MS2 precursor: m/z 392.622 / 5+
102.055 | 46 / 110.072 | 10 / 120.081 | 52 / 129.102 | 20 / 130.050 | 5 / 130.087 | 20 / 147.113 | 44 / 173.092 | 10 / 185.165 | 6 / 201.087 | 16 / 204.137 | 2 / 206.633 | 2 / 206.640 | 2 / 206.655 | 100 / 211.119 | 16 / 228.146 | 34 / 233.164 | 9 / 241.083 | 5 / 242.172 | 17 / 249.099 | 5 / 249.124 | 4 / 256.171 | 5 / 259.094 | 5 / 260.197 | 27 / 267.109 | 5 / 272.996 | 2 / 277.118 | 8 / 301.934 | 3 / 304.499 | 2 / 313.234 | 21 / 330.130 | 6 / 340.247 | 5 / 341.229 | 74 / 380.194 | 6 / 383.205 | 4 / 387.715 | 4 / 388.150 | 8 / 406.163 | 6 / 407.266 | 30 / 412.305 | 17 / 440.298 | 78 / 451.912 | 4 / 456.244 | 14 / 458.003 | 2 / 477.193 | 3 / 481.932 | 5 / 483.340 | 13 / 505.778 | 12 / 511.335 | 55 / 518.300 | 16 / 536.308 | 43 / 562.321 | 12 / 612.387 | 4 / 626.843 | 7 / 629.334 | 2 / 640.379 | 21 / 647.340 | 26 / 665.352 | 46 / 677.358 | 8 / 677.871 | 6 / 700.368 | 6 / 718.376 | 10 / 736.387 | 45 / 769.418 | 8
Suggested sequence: LEHLITELVHQRDVTR
Estimated confidence: 90%
Modified residues: none; Formula: C85H143N27O26; Theoretical neutral mass: 1958.0698 Da; Explained intensity: 11%; Organism: Mus musculus; Precursor neutral mass: 1958.074 Da; Residues the ladder does not order: L1-H3, Q11-R16
Fragment matches: 387.715 y6²⁺ | 456.244 y7²⁺ +H | 304.499 y7³⁺ | 505.778 y8²⁺ +V | 562.321 y9²⁺ +L | 626.843 y10²⁺ +E | 451.912 y11³⁺ +T | 380.194 b3 +LEH | 629.334 y5-NH3 | 102.055 imm. E | 110.072 imm. H
Likely also present: ARIVAEEFLK (3+, m/z 392.57): 147.113 y1 | 228.146 b2 | 260.197 y2 | 341.229 b3 | 407.266 y3 | 440.298 b4 | 511.335 b5 | 536.308 y4 | 640.379 b6 | 665.352 y5 | 736.387 y6 | 769.418 b7

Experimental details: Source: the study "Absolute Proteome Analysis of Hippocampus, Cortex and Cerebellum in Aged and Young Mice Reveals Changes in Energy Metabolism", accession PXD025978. Taxon: Mus musculus. Sample conditions: strain: C57BL/10J; extract: SDS lysate, MED FASP LysC and trypsin digest. Proteolysis was carried out with trypsin. MS instrument: Q Exactive HF | fragmentation: HCD.